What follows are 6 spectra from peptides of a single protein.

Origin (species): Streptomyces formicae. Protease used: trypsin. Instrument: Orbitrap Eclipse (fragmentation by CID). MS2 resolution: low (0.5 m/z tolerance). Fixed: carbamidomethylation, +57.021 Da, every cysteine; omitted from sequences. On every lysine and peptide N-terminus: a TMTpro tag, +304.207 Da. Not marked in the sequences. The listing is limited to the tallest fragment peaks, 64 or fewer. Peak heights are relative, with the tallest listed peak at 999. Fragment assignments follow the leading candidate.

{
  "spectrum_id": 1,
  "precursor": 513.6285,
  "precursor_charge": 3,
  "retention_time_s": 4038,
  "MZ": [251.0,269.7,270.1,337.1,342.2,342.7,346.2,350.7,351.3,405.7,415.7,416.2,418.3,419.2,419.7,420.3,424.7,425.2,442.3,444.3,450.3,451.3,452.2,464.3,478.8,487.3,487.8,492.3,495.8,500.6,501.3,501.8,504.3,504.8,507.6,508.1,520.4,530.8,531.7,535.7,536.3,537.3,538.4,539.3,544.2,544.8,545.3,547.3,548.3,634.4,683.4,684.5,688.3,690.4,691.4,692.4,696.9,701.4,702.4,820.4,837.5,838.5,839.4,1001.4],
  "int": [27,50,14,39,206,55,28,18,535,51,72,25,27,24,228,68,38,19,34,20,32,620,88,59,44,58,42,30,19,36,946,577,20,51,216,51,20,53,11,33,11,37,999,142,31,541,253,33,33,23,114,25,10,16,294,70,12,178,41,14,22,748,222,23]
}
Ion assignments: 451.3: y1; 538.4: y2; 269.7: y2^2; 701.4: y3; 351.3: y3^2; 424.7: y4^2; 418.3: b1; 547.3: b2; 634.4: b3; 691.4: b4; 346.2: b4^2; 838.5: b5; 419.7: b5^2; 501.3: b6^2; 544.8: b7^2; 520.4: y2-H2O; 683.4: y3-H2O; 507.6: parent-H2O^3; 452.2: y1 13C; 539.3: y2 13C; 692.4: b4 13C; 702.4: y3 13C; 839.4: b5 13C
Putative peptide: IESGFYSK - confident, 99%

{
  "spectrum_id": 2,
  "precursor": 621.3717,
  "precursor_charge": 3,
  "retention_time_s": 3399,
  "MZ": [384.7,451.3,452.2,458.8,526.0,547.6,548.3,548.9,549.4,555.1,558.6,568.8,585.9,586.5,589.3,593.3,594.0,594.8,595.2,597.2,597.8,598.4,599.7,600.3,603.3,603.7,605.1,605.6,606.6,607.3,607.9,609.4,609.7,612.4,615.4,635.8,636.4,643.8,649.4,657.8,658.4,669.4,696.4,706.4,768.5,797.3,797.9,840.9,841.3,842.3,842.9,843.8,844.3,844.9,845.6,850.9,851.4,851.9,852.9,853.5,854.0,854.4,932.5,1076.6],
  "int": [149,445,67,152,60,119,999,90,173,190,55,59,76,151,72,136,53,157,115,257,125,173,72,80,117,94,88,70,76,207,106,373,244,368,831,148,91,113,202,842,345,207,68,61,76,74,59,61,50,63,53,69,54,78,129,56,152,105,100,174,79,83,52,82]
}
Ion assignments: 451.3: y1; 548.3: y2; 649.4: y3; 845.6: b6; 932.5: b7; 1076.6: b9; 607.3: b10^2; 657.8: b11^2; 706.4: b12^2; 768.5: y4-H2O; 615.4: parent-H2O^3; 452.2: y1 13C
Putative peptide: VVSIAASGSHTPK - confident, 99%

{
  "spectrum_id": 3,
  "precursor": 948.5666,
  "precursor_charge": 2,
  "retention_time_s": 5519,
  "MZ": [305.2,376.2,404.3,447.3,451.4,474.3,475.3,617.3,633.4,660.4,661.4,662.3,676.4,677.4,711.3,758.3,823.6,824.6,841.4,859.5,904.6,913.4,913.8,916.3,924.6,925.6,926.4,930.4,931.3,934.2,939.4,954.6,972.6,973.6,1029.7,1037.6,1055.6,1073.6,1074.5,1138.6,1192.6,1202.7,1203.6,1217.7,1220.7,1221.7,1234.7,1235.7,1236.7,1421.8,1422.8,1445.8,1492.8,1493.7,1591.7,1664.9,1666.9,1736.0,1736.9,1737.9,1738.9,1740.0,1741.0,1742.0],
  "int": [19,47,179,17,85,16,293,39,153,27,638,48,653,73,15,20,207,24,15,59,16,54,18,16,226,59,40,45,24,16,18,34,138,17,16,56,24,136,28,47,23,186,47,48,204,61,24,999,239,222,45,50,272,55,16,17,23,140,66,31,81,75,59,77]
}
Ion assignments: 451.4: y1; 676.4: y3; 823.6: y4; 924.6: y5; 1037.6: y6; 1138.6: y7; 1235.7: y8; 1421.8: y9; 1492.8: y10; 404.3: b1; 475.3: b2; 661.4: b3; 859.5: b5; 972.6: b6; 1073.6: b7; 1220.7: b8; 1445.8: b10; 1217.7: y8-H2O; 954.6: b6-H2O; 1055.6: b7-H2O; 1202.7: b8-H2O; 376.2: a1; 447.3: a2; 633.4: a3; 1192.6: a8; 662.3: b3 13C; 677.4: y3 13C; 824.6: y4 13C; 925.6: y5 13C; 973.6: b6 13C; 1074.5: b7 13C; 1203.6: b8-H2O 13C; 1221.7: b8 13C; 1236.7: y8 13C; 1422.8: y9 13C; 1493.7: y10 13C
Putative peptide: VAWPTITFPQK - confident, 99%

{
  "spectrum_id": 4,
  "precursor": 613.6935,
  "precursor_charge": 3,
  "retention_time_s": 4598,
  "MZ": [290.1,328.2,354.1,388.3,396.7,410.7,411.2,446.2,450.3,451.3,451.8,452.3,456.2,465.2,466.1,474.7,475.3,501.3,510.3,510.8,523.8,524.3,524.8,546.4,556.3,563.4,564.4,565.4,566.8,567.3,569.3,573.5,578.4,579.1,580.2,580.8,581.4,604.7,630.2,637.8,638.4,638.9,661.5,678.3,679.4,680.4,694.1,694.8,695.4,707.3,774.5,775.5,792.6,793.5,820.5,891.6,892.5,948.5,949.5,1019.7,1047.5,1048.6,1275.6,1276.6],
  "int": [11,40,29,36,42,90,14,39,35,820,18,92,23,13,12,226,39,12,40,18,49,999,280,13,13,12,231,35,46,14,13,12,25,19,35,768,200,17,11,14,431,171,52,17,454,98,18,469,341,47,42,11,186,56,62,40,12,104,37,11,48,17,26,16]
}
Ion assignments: 451.3: y1; 564.4: y2; 679.4: y3; 792.6: y4; 396.7: y4^2; 891.6: y5; 446.2: y5^2; 510.3: y6^2; 566.8: y7^2; 707.3: b3; 820.5: b4; 410.7: b4^2; 948.5: b5; 474.7: b5^2; 1047.5: b6; 524.3: b6^2; 580.8: b7^2; 1275.6: b8; 638.4: b8^2; 694.8: b9^2; 661.5: y3-H2O; 774.5: y4-H2O; 565.4: y2 13C; 680.4: y3 13C; 775.5: y4-H2O 13C; 793.5: y4 13C; 892.5: y5 13C; 949.5: b5 13C; 1048.6: b6 13C; 1276.6: b8 13C
Putative peptide: CNQLQVIDLK - confident, 99%

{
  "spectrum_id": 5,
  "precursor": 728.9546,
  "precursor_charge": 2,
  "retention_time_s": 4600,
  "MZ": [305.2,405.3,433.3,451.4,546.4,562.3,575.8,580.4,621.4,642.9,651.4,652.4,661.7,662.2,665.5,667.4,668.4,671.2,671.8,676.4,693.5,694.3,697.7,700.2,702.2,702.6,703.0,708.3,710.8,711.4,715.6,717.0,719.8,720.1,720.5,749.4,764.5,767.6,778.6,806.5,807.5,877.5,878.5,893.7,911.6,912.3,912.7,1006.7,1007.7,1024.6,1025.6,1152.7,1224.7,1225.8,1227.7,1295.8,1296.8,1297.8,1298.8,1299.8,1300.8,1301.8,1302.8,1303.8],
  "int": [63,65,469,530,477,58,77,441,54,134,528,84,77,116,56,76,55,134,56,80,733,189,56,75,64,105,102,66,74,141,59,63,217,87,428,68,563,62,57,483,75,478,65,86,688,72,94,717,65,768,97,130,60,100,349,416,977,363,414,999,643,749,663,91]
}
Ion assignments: 451.4: y1; 580.4: y2; 651.4: y3; 764.5: y4; 911.6: y5; 1024.6: y6; 433.3: b1; 546.4: b2; 693.5: b3; 806.5: b4; 877.5: b5; 1006.7: b6; 562.3: y2-H2O; 893.7: y5-H2O; 676.4: b3-NH3; 405.3: a1; 665.5: a3; 778.6: a4; 719.8: parent-H2O^2; 652.4: y3 13C; 807.5: b4 13C; 878.5: b5 13C; 1025.6: y6 13C
Putative peptide: QLFLAEK - confident, 99%

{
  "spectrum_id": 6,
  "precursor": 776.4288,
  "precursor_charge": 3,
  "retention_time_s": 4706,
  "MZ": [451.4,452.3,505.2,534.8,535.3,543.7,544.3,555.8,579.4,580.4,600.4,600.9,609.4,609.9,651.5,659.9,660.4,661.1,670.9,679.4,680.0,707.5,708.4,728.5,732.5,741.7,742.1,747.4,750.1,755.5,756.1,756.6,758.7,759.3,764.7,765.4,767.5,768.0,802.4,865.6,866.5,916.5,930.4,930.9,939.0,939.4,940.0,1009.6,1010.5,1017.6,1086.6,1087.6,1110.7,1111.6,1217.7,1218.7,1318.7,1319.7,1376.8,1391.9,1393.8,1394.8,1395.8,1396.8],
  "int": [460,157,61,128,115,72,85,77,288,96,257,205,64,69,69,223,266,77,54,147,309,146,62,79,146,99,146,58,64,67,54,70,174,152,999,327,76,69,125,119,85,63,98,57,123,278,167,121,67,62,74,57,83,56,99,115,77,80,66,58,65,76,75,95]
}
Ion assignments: 451.4: y1; 579.4: y2; 707.5: y3; 764.7: y4; 865.6: y5; 1009.6: y7; 1110.7: y8; 555.8: y8^2; 728.5: b3; 916.5: b5; 1017.6: b6; 1217.7: b8; 609.4: b8^2; 1318.7: b9; 659.9: b9^2; 939.4: b15^2; 1393.8: y11-H2O; 1394.8: y11-NH3; 1086.6: b7-H2O; 600.4: b8-H2O^2; 679.4: b10-H2O^2; 580.4: y2 13C; 708.4: y3 13C; 866.5: y5 13C; 1010.5: y7 13C; 1087.6: b7-H2O 13C; 1111.6: y8 13C; 1319.7: b9 13C; 1395.8: y11-NH3 13C
Putative peptide: FYISTTSITGSTGQQK - confident, 99%

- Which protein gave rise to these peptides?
  Pyrrolo-quinoline quinone repeat domain-containing protein (KY5_3346c, A0A291QA89).

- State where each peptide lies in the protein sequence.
  VAWPTITFPQK (245-255), CNQLQVIDLK (283-292), QLFLAEK (341-347), VVSIAASGSHTPK (531-543), IESGFYSK (555-562), FYISTTSITGSTGQQK (571-586).

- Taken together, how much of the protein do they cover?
  Residues covered: 65; residues in the protein: 593; coverage: 11%.